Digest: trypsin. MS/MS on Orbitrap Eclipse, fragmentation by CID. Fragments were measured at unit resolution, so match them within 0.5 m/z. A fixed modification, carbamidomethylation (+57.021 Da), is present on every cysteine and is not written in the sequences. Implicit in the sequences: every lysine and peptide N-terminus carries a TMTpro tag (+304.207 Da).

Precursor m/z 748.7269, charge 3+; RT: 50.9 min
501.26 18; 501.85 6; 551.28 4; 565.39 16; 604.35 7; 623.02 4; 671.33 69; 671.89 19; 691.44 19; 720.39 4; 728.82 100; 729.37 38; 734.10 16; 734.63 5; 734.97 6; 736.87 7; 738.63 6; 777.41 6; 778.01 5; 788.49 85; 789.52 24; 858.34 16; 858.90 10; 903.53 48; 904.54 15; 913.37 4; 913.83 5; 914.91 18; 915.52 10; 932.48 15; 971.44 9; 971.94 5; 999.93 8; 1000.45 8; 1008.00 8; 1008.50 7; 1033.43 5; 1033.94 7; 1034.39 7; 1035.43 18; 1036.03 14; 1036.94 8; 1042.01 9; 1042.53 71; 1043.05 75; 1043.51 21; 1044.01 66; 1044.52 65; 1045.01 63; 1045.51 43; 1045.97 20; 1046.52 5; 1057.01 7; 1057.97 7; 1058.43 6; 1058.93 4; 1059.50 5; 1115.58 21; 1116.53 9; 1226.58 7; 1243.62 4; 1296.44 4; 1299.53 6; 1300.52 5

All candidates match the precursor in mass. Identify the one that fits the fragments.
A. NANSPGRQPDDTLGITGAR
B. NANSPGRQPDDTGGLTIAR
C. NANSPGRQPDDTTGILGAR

C - NANSPGRQPDDTTGILGAR. Matched ions (b and y): 16 for A, 15 for B and 18 for C.

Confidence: 0.99
Marked peaks: 903.53 y9+ | 1115.58 y11+ | 1243.62 y12+ | 777.41 y15++ | 604.35 b3+ | 691.44 b4+ | 565.39 b8++ | 671.33 b10++ | 858.34 b14++ | 914.91 b15++ | 971.44 b16++ | 1035.43 b18++ | 728.82 y14++ or b11++ | 788.49 y8+ or b5+ | 904.54 y9+ isotope | 1116.53 y11+ isotope